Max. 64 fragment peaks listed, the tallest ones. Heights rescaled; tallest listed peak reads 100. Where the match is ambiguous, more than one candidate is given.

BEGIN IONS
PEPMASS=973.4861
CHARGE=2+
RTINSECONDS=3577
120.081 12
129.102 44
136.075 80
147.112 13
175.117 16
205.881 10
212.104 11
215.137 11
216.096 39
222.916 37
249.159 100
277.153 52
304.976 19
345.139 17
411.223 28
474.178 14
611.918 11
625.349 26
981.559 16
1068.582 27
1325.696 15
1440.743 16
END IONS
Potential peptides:
#1 YISQEEQSTAALTLYTK, probability 0.90
Elemental formula: C86H136N20O31 | Matched intensity: 79% | Bond coverage: 7 of 16 | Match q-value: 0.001 | From protein: HAUS augmin-like complex subunit 3 (Haus3, Q8QZX2) | Location: 203-219 | Observed mass: 1944.958 Da
Explained peaks: 129.102 y1-H2O, 136.075 Imm-Y, 147.112 y1, 215.137 internal LT, 216.096 internal SQ, 249.159 a2, 277.153 b2, 345.139 internal SQE, 411.223 y3, 474.178 internal SQEE, 625.349 y5, 981.559 y9, 1068.582 y10, 1325.696 y12

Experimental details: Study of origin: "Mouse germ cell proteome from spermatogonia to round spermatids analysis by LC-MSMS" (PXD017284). The sample analysed here came from Mus musculus. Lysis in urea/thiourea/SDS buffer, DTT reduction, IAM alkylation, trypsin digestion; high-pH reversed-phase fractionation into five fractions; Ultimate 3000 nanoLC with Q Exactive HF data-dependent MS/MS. Sample conditions: material: male germ cells; fraction: fraction 2. Protease for the digest: trypsin. MS instrument: Q Exactive HF | fragmentation: HCD.